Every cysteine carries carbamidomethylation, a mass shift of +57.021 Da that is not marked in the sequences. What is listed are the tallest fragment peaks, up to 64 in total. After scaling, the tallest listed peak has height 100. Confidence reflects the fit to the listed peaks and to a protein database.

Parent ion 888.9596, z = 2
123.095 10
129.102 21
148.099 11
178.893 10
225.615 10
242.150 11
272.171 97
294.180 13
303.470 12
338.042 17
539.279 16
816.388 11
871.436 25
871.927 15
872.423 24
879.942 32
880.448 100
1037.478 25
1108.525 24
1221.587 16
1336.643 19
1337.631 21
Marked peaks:
m/z 294.180: y2
m/z 1037.478: y9
m/z 1108.525: y10
m/z 1221.587: y11
m/z 1336.643: y12
m/z 242.150: b2
m/z 129.102: y1-18
m/z 539.279: b5-17
m/z 879.942: parent-18^2+
m/z 880.448: parent-17^2+
Sequence: QLAKDIAGDENKAEFK
Confidence: 0.90
Theoretical neutral mass: 1775.9054 Da | Error: -0.4 ppm | Explained intensity: 51% | Bonds covered: 6 of 15 | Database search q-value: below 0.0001 | Protein match: Glutamine ABC transporter (Glutamine-binding lipoprotein) (BATR1942_11435, A0ABM5LZH1) | Residues: 81-96 | Species: Bacillus atrophaeus | Measured neutral mass: 1775.905 Da

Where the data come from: Sample organism: Bacillus atrophaeus ATCC 9372. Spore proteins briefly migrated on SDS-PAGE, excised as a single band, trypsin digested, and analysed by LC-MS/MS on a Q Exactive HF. The sample: strain: ATCC 9372; material: spores; extract: SDS-PAGE single band, trypsin digest. For digestion, trypsin was used. Acquisition instrument: Q Exactive HF.